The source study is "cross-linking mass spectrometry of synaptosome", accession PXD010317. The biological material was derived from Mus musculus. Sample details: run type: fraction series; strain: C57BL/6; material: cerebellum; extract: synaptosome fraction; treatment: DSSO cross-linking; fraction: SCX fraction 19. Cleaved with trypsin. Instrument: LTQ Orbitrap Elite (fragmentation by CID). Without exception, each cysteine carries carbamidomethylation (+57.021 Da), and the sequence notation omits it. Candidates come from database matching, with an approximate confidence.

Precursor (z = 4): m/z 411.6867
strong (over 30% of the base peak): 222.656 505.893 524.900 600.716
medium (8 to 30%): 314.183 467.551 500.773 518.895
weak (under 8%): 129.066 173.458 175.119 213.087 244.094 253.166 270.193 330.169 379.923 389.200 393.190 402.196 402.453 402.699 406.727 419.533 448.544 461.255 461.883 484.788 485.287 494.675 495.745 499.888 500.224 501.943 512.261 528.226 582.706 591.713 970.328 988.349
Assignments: 175.119 y1 +R; 222.656 y3 2+ +LR; 495.745 y8 2+; 419.533 y10 3+ +EH; 448.544 y11 3+ +S; 467.551 y12 3+ +G; 505.893 y13 3+ +D; 524.900 y14 3+ +G; 129.066 b2 +AG; 244.094 b3 +D; 988.349 b10; 494.675 b10 2+; 600.716 b12 2+ +PD; 406.727 y7-H2O 2+; 970.328 b10-H2O; 591.713 b12-H2O 2+; 213.087 internal PD; 270.193 internal LR
Top hit: AGDGSEHCSSPDLRR
Estimated confidence: high
Other candidates: none in contention
Modified residues: only the fixed ones
Chemical formula: C63H102N24O26S
Explained intensity: 80%
Source protein: Janus kinase and microtubule interacting protein 2 (Jakmip2, D3YXK0)
Species: Mus musculus